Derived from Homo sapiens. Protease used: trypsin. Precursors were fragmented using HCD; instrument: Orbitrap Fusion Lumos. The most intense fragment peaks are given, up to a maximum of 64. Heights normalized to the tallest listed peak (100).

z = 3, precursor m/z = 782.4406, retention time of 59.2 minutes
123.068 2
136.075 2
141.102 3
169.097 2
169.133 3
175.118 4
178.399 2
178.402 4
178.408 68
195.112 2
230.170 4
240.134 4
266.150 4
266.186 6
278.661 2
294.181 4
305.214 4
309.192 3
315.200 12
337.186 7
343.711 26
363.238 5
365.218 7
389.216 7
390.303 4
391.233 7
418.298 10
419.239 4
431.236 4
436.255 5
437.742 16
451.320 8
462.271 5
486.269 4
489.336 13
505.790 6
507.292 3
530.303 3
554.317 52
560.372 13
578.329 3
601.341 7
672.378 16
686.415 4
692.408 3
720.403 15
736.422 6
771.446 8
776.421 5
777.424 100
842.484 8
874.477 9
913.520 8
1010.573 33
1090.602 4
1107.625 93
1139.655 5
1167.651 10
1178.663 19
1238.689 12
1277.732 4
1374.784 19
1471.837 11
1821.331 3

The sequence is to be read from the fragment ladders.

Precursor m/z 782.4406 at 3+ works out to 2344.300 Da neutral mass.

The y ions, taken from the C-terminus, build up from water plus a proton (19.018):
y1 175.118: +156.100 = R
y(n) 431.236: +256.118 = a gap consistent with Q + Q
y(n) 530.303: +99.067 = V
y(n) 601.341: +71.038 = A
y(n) 672.378: +71.037 = A
y(n) 771.446: +99.068 = V
y(n) 842.484: +71.038 = A
y(n) 913.520: +71.036 = A
y(n) 1010.573: +97.053 = P
y(n) 1107.625: +97.052 = P
y(n) 1178.663: +71.038 = A
y(n) 1277.732: +99.069 = V
y(n) 1374.784: +97.052 = P
y(n) 1471.837: +97.053 = P
Mass difference, last y ion to MH+: 873.47 = residues not identified by this step

Reading from the N-terminal end, the b series starts at a proton (1.007):
b1 418.298: +417.291 = L/I with the terminal +304.21
b2 489.336: +71.038 = A
b3 560.372: +71.036 = A
b4 720.403: +160.031 = C(+57.02)
b5 777.424: +57.021 = G
b6 874.477: +97.053 = P
b(n) 1167.651: +293.174 = a gap that fits H + R (order open)
b(n) 1238.689: +71.038 = A

Partial sequence: [+304.2071]-LAAC[+57.0215]GPPPVAPPAAVAAV[256.118 Da]R. L = Leu or Ile.

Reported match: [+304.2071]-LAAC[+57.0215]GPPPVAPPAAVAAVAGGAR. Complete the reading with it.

256.118: AGGA, 256.117 by calculation
Calculated mass 2344.301 Da; observed 2344.300 Da.

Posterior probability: 99%
Identified fragments:
- int(AP-CO), 141.102
- int(AP), 169.097
- y1, 175.118
- int(PP), 195.112
- int(PAA), 240.134
- int(APP), 266.150
- int(PPV), 294.181
- whole tag, 305.214
- int(APPA), 337.186
- int(PPVA), 365.218
- a1, 390.303
- int(PPPV), 391.233
- b1, 418.298
- y5, 431.236
- int(PPAAV), 436.255
- int(PPPVA), 462.271
- b2, 489.336
- y12++, 505.790
- int(PPAAVA), 507.292
- y6, 530.303
- y13++, 554.317
- b3, 560.372
- y7, 601.341
- y8, 672.378
- a4, 692.408
- b4, 720.403
- y17++, 736.422
- y9, 771.446
- b5, 777.424
- y10, 842.484
- b6, 874.477
- y11, 913.520
- y12, 1010.573
- y13-NH3, 1090.602
- y13, 1107.625
- a9, 1139.655
- b9, 1167.651
- y14, 1178.663
- b10, 1238.689
- y15, 1277.732
- y16, 1374.784
- y17, 1471.837